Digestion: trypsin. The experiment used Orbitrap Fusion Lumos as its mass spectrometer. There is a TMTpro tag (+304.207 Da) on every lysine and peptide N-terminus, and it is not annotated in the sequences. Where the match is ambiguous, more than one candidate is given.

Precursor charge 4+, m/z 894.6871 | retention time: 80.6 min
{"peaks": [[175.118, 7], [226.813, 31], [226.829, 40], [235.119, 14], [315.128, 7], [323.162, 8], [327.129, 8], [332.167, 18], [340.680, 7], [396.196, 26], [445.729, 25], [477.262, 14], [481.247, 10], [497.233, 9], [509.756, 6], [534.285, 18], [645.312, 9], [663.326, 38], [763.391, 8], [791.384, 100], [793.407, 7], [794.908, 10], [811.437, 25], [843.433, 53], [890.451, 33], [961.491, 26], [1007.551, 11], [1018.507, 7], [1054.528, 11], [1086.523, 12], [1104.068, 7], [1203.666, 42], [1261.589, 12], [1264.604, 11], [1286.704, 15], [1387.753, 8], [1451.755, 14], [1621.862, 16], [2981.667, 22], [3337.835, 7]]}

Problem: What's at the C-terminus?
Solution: Residue: arginine (R).

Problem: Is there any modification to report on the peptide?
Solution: Yes, this peptide carries oxidation on M20.

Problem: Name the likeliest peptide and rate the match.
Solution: GDGEQVAGGETVANWDPHTM(ox)PVITEVSGFVR (high)

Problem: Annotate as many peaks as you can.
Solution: 175.118 (y1) | 793.407 (y7) | 1007.551 (y9) | 1203.666 (y11) | 1451.755 (y13) | 794.908 (y14^2) | 843.433 (y15^2) | 1086.523 (y19^2) | 477.262 (b2) | 534.285 (b3) | 663.326 (b4) | 791.384 (b5) | 890.451 (b6) | 961.491 (b7) | 1018.507 (b8) | 1286.704 (y12-64) | 1387.753 (y13-64) | 1621.862 (y15-64) | 811.437 (y15-64^2) | 1054.528 (y19-64^2) | 645.312 (b4-18) | 763.391 (a5) | 235.119 (int. PH) | 315.128 (int. GEQ)

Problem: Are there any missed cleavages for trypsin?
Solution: Zero.

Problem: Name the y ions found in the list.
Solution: y1, y7, y9, y11, y13, y14, y15 and y19.

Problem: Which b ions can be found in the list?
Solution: b2, b3, b4, b5, b6, b7 and b8.

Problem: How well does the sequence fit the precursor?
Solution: Compared with the calculated m/z (894.6904), the error amounts to -3.6 ppm.